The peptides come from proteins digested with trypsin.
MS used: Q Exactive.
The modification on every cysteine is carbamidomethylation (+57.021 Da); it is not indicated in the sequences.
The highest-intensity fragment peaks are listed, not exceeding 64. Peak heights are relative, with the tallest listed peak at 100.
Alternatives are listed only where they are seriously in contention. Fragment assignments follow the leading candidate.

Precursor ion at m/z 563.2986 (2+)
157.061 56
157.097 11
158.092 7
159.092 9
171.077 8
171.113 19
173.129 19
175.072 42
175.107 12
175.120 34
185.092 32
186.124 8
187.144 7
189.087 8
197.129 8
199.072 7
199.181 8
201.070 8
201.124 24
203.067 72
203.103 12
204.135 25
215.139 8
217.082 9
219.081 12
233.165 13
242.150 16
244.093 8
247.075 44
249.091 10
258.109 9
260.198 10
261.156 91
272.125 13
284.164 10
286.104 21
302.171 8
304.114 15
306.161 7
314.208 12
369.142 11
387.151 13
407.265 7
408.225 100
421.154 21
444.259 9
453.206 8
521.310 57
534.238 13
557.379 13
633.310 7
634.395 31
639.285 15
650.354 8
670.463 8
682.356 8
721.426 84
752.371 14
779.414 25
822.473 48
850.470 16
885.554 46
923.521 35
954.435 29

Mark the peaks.
m/z 204.14: y2+
m/z 261.16: y3+
m/z 408.23: y4+
m/z 521.31: y5+
m/z 634.40: y6+
m/z 721.43: y7+
m/z 822.47: y8+
m/z 923.52: y9+
m/z 203.07: b2+
m/z 304.11: b3+
m/z 186.12: y2-H2O+
m/z 286.10: b3-H2O+
m/z 387.15: b4-H2O+
m/z 175.07: a2+
m/z 171.08: int TS-H2O
m/z 173.13: int SL-CO
m/z 175.11: int TT-CO
m/z 185.09: int TT-H2O
m/z 189.09: int TS
m/z 199.07: int DT-H2O
m/z 201.12: int SL
m/z 203.10: int TT
m/z 217.08: int DT
m/z 284.16: int TSL-H2O
m/z 302.17: int TSL
m/z 314.21: int SLL

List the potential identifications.
SDTTSLLFGGK - 99%

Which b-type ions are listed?
b2 and b3.

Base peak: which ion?
m/z 408.225 represents y4+, namely the last 4 residues (FGGK), charge 1+.